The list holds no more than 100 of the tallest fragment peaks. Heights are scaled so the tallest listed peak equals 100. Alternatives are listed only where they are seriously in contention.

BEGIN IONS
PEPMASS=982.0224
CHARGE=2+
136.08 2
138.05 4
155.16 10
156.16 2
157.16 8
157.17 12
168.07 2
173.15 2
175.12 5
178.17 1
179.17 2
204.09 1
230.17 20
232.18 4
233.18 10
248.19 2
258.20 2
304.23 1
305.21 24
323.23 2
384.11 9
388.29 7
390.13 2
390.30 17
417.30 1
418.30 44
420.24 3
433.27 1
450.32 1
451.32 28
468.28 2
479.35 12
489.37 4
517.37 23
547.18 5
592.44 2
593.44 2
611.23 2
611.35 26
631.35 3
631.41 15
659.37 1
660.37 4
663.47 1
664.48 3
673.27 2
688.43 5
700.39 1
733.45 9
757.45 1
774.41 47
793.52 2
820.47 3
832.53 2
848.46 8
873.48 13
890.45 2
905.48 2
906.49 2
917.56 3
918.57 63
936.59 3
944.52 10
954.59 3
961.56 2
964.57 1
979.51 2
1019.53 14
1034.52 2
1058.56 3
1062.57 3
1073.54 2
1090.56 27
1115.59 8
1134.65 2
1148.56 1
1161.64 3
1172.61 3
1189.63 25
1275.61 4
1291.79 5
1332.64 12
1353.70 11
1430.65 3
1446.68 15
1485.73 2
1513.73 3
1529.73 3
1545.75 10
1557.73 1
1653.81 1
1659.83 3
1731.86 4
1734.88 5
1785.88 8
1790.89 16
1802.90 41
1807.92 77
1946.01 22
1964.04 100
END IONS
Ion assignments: [(451.32, "y1"), (611.35, "y2"), (774.41, "y3"), (873.48, "y4"), (944.52, "y5"), (1058.56, "y6"), (1115.59, "y7"), (1275.61, "y8"), (1332.64, "y9"), (1446.68, "y10"), (1545.75, "y11"), (418.30, "b1"), (517.37, "b2"), (631.41, "b3"), (688.43, "b4"), (848.46, "b5"), (905.48, "b6"), (1019.53, "b7"), (1090.56, "b8"), (1189.63, "b9"), (1073.54, "b8-NH3"), (1172.61, "b9-NH3"), (390.30, "a1"), (489.37, "a2"), (820.47, "a5"), (1062.57, "a8"), (1161.64, "a9"), (136.08, "Imm-Y"), (305.21, "tag ion")]
Ranked matches:
* [TMTpro]-LVNGC[Carbamidomethyl]GNAVYC[Carbamidomethyl]K[TMTpro] (very high)
Elemental formula: C72[13C]14H141N19[15N]4O24S2
Calculated mass: 1962.0312 Da
Precursor error: -0.5 ppm
Matched intensity: 42%
Bond coverage: 11 of 11
Organism: Python bivittatus
Residues whose order the peaks leave open: none

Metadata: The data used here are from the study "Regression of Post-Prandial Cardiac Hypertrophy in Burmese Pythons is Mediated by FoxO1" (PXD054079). The material is from Python bivittatus. Conditions of this sample: material: heart ventricle tissue; mixed: pooled feeding timepoints (TMT multiplex). The digest was prepared with trypsin. Analysis was carried out on Q Exactive HF-X. Multiply charged fragments may be listed at their singly charged m/z, since the data were charge-deconvoluted.